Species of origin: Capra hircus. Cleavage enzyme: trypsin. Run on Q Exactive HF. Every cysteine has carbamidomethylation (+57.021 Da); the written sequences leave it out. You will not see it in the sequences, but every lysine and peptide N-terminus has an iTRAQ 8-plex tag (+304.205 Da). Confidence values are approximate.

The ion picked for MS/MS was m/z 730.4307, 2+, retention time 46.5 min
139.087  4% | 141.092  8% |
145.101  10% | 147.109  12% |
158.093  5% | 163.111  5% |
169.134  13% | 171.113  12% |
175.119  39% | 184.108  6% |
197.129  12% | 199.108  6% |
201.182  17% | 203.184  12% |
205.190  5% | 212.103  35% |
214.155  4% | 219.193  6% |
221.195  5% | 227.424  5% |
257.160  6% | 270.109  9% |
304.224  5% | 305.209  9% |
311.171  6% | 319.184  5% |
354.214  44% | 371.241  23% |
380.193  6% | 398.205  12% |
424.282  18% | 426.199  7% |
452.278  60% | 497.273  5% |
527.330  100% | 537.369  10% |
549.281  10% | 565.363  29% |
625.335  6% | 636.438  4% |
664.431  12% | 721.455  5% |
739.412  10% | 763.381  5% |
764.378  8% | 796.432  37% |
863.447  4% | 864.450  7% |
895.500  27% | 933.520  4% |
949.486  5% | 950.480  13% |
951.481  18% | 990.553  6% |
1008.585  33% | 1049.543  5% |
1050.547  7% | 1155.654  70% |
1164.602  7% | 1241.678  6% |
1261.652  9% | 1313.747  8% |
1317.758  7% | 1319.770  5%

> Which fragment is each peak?
175.119 y1 +R, 371.241 y3 +PV, 527.330 y5 +GV, 739.412 y7 +PD, 796.432 y8 +G, 895.500 y9 +V, 1008.585 y10 +L, 452.278 b1 +F, 565.363 b2 +L, 664.431 b3 +V, 721.455 b4 +G, 990.553 b7 +PDG, 158.093 y1-NH3, 257.160 y2-NH3, 354.214 y3-NH3, 625.335 y6-NH3, 424.282 a1, 537.369 a2, 636.438 a3, 169.134 int. VP-CO, 197.129 int. VP, 270.109 int. GPD

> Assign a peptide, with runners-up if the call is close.
- FLVGPDGVPVR (confident, 99%)